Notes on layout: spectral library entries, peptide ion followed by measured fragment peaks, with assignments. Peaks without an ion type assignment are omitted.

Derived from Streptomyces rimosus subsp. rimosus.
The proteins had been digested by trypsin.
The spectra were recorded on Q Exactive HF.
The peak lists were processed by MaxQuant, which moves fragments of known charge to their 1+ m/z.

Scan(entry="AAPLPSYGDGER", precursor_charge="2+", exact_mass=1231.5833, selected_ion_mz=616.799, peak_list=[
    (86.097,15,"L/I immonium"),
    (115.087,5,"a2"),
    (143.082,3,"b2"),
    (157.098,2,"int(PS-CO)"),
    (169.098,1,"int(AP)"),
    (175.120,6,"y1"),
    (183.150,29,"int(PL-CO)"),
    (185.093,3,"int(PS)"),
    (187.072,2,"int(GE)"),
    (211.145,12,"int(PL)"),
    (240.135,15,"b3"),
    (282.182,2,"int(APL)"),
    (361.184,11,"y3"),
    (533.234,3,"y5"),
    (696.295,7,"y6"),
    (783.328,10,"y7"),
    (862.366,2,"y8-H2O"),
    (863.358,2,"y8-NH3"),
    (880.382,100,"y8"),
    (993.466,5,"y9"),
    (1090.517,5,"y10")
])
Reliability: near certain

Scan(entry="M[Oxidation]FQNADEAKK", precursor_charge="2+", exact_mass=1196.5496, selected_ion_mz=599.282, peak_list=[
    (84.045,11,"E-H2O immonium"),
    (84.082,31,"K-NH3 immonium"),
    (101.072,34,"Q immonium"),
    (120.081,15,"F immonium"),
    (129.103,100,"y1-H2O"),
    (130.086,12,"y1-NH3"),
    (147.113,39,"y1"),
    (267.117,100,"a2"),
    (275.208,22,"y2"),
    (295.111,33,"b2"),
    (346.246,17,"y3"),
    (359.171,13,"b3-CH4SO"),
    (423.173,16,"b3"),
    (443.719,14,"y8-NH3²⁺"),
    (475.289,13,"y4"),
    (567.284,13,"precursor-CH4SO²⁺"),
    (661.355,14,"y6"),
    (775.397,64,"y7"),
    (886.428,50,"y8-NH3"),
    (903.454,27,"y8")
])
Reliability: near certain

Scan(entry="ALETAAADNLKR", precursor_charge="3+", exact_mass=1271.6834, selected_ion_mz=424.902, peak_list=[
    (157.134,77,"a2"),
    (158.092,16,"y1-NH3"),
    (175.120,100,"y1"),
    (185.129,22,"b2"),
    (530.343,16,"y4"),
    (592.332,26,"y11-H2O²⁺"),
    (645.367,28,"y5"),
    (787.444,45,"y7")
])
Reliability: near certain